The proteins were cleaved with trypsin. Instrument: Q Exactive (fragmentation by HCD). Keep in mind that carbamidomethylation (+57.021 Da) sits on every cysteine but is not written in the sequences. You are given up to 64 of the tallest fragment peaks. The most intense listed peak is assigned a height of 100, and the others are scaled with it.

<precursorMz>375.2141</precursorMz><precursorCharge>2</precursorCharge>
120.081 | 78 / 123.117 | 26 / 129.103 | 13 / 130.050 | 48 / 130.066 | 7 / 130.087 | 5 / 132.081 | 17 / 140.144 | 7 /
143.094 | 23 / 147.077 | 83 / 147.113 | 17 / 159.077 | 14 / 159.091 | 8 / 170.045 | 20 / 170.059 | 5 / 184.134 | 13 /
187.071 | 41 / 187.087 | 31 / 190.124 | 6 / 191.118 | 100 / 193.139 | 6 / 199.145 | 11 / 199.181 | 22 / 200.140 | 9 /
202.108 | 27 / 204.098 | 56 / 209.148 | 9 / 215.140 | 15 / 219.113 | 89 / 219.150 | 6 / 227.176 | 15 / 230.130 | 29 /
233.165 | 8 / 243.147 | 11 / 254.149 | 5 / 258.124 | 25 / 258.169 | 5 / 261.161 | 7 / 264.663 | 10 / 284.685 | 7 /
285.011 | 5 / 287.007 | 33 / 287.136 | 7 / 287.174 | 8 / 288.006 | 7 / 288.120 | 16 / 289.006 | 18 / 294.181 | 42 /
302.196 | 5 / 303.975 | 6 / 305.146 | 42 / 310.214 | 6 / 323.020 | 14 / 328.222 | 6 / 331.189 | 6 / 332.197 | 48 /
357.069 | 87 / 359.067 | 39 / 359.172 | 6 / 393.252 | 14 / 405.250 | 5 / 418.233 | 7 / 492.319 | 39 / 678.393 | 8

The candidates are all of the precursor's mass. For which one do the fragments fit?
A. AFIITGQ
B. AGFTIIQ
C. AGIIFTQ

Option A. Counting the matched b and y ions gives 6 for A, 2 for B and 2 for C.

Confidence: firm, 99%
Assigned peaks:
| m/z | ion |
|---|---|
| 147.077 | y1 |
| 204.098 | y2 |
| 305.146 | y3 |
| 418.233 | y4 |
| 219.113 | b2 |
| 332.197 | b3 |
| 130.050 | y1-NH3 |
| 187.071 | y2-NH3 |
| 287.136 | y3-H2O |
| 288.120 | y3-NH3 |
| 191.118 | a2 |
| 159.077 | int(TG) |
| 199.181 | int(II-CO) |
| 215.140 | int(IT) |
| 227.176 | int(II) |
| 233.165 | int(FI-CO) |
| 261.161 | int(FI) |
| 310.214 | int(IIT-H2O) |
| 328.222 | int(IIT) |
| 120.081 | imm. F |